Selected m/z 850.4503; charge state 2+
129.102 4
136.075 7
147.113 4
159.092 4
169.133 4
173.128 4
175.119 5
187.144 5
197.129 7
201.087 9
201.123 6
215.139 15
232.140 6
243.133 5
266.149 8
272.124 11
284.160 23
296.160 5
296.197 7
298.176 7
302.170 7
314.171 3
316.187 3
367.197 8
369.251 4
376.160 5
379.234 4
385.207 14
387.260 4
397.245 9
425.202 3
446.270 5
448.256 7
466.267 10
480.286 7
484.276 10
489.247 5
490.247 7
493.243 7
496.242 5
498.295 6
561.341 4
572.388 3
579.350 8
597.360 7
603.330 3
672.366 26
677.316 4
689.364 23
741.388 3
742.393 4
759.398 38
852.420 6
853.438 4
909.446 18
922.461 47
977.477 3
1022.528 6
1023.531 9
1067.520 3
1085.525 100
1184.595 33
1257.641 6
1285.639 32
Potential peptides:
1) LSTLTVYYSPETIGR [99%]
PTMs: none | Molecular formula: C77H122N18O25 | Intensity explained: 60% | Protein's organism: Homo sapiens | Precursor neutral mass: 1698.886 Da
Ions assigned:
129.102 4 unknown
136.075 7 imm. Y
147.113 4 unknown
159.092 4 unknown
169.133 4 unknown
173.128 4 a_2
175.119 5 y_1
187.144 5 internal-TL-CO
197.129 7 internal-TL-H2O
201.087 9 unknown
201.123 6 b_2
215.139 15 internal-TL
232.140 6 y_2
243.133 5 unknown
266.149 8 unknown
272.124 11 unknown
284.160 23 b_3-H2O
296.160 5 unknown
296.197 7 unknown
298.176 7 internal-TLT-H2O
302.170 7 b_3
314.171 3 unknown
316.187 3 internal-TLT
367.197 8 unknown
369.251 4 unknown
376.160 5 unknown
379.234 4 unknown
385.207 14 unknown
387.260 4 unknown
397.245 9 b_4-H2O
425.202 3 unknown
446.270 5 y_4
448.256 7 unknown
466.267 10 unknown
480.286 7 unknown
484.276 10 unknown
489.247 5 unknown
490.247 7 unknown
493.243 7 unknown
496.242 5 unknown
498.295 6 b_5-H2O
561.341 4 unknown
572.388 3 unknown
579.350 8 unknown
597.360 7 b_6-H2O
603.330 3 unknown
672.366 26 y_6
677.316 4 unknown
689.364 23 unknown
741.388 3 y_7-H2O
742.393 4 unknown
759.398 38 y_7
852.420 6 unknown
853.438 4 unknown
909.446 18 unknown
922.461 47 y_8
977.477 3 unknown
1022.528 6 unknown
1023.531 9 unknown
1067.520 3 y_9-H2O
1085.525 100 y_9
1184.595 33 y_10
1257.641 6 unknown
1285.639 32 y_11

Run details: Biological source: Homo sapiens. The technique used to fragment the peptides was HCD.